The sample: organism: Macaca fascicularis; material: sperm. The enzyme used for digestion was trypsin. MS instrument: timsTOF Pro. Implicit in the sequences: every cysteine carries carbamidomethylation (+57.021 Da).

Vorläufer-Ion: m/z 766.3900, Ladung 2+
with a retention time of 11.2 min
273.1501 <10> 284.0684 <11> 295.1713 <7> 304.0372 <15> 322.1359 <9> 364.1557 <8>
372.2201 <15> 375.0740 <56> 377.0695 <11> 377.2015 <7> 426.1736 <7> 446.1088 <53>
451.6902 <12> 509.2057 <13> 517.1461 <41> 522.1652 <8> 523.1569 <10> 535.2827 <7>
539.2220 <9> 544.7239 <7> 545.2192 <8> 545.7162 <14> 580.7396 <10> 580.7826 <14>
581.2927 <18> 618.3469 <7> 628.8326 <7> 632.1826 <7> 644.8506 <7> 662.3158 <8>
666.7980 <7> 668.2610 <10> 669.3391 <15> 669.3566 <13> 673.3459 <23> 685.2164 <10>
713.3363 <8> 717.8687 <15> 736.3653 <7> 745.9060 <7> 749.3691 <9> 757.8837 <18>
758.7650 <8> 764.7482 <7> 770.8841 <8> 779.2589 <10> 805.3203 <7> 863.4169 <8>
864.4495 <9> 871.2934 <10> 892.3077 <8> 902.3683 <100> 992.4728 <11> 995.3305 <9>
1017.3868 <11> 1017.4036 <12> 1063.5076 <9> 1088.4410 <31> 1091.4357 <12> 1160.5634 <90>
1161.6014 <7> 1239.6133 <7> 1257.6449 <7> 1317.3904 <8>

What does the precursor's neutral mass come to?
The value is 1530.765 Da, the product of (m/z − 1.00728) and 2.

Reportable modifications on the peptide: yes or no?
Nope.

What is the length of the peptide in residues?
Length: 16 residues.

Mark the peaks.
377.2015 y3 +TEK
618.3469 y6 +VAA
992.4728 y10
1063.5076 y11 +A
1160.5634 y12 +P
580.7826 y12²⁺
644.8506 y13²⁺ +K
673.3459 y14²⁺ +G
372.2201 b4
669.3566 b7 +PAE
628.8326 b14²⁺
1239.6133 b14-NH3
757.8837 precursor-NH3²⁺

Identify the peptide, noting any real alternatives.
VSGKPAESSAVAATEK, high

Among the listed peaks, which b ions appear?
b4, b7 and b14.

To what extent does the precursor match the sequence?
Expected m/z 766.4018; deviation -15.3 ppm.

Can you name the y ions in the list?
y3, y6, y10, y11, y12, y13 and y14.

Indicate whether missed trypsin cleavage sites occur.
Zero missed sites.